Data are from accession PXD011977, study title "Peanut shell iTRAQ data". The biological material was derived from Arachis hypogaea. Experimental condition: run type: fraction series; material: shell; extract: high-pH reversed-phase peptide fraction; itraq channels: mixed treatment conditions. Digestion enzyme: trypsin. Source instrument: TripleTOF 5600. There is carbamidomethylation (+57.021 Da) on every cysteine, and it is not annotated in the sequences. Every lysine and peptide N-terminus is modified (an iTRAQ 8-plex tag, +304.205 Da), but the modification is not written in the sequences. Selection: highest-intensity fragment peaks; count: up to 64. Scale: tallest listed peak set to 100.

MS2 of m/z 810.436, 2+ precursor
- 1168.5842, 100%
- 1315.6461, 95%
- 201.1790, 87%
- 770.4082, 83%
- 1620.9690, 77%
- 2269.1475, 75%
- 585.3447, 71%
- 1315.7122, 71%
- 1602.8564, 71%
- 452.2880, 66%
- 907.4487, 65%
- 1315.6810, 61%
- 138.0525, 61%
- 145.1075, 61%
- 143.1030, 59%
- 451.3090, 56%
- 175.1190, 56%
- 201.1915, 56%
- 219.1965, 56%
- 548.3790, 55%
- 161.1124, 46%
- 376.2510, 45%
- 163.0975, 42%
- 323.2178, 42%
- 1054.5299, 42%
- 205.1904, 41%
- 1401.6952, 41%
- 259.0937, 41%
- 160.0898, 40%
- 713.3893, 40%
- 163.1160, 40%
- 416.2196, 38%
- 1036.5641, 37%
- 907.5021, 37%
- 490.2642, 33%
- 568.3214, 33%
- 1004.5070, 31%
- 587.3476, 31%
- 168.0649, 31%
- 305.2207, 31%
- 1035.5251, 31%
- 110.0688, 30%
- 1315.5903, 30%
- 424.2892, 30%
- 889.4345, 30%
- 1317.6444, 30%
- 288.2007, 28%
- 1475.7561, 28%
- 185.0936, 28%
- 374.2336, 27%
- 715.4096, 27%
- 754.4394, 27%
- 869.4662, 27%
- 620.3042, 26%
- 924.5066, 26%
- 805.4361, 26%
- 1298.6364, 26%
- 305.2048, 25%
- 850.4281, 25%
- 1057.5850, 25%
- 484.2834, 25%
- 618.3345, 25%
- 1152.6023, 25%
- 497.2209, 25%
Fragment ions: 110.0688 imm(H) | 175.1190 y1 | 288.2007 y2 | 424.2892 a1 | 452.2880 b1 | 585.3447 y5 | 713.3893 b3 | 770.4082 y7 | 1035.5251 b6 | 1054.5299 y9 | 1168.5842 y10 | 1315.6461 b9-NH3
Best hit: FNFHGQPAELR - 99%
Elemental formula: C67[13C]7H110N21[15N]O19
Intensity explained: 24%
Backbone bonds with an ion: 7 of 10
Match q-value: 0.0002
Order not shown by the fragments: G5-Q6, P7-E9